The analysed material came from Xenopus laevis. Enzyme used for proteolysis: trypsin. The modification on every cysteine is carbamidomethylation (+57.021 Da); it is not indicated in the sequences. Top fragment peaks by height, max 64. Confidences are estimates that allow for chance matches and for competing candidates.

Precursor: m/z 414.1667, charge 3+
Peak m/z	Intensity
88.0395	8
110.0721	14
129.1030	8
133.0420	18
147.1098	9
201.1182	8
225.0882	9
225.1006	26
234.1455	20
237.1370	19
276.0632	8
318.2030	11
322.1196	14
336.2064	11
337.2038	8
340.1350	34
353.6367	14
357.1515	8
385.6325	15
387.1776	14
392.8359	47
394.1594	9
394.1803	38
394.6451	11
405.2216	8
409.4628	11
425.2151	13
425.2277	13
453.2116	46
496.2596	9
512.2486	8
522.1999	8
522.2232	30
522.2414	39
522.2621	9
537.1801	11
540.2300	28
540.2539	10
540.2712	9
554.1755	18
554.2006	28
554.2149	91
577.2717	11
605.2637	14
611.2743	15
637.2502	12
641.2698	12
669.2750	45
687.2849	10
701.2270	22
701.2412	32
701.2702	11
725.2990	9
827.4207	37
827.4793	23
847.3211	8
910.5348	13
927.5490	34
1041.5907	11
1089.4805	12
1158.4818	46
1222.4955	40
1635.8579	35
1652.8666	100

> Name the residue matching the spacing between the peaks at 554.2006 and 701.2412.
The step is 147.0406; methionine (M) with oxidation has residue mass 147.0354 and matches it.

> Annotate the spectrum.
147.1098,y1 +K
234.1455,y2 +S
394.1803,y3 +C
554.2006,y4 +C
701.2412,y5 +M(ox)
394.6451,y6^2 +S
225.1006,b2 +SH
340.1350,b3 +D
453.2116,b4 +I
540.2300,b5 +S
687.2849,b6 +M(ox)
847.3211,b7 +C
129.1030,y1-H2O
537.1801,y4-NH3
637.2502,y5-CH4SO
385.6325,y6-H2O^2
322.1196,b3-H2O
522.2232,b5-H2O
669.2750,b6-H2O
425.2151,a4
512.2486,a5
392.8359,prec-CH4SO^3
88.0395,imm(D)
110.0721,imm(H)
133.0420,imm(C(cam))

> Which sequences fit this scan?
SHDISM(ox)CCSK
Conf.: 0.99
Also possible: none found

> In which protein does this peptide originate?
Albumin-like (LOC121403141, A0A1L8HVA3), residues 130 to 139.

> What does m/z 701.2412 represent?
m/z 701.2412 is labelled y5, which refers to the last 5 residues (MCCSK), charge 1+.

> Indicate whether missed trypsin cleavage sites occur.
No.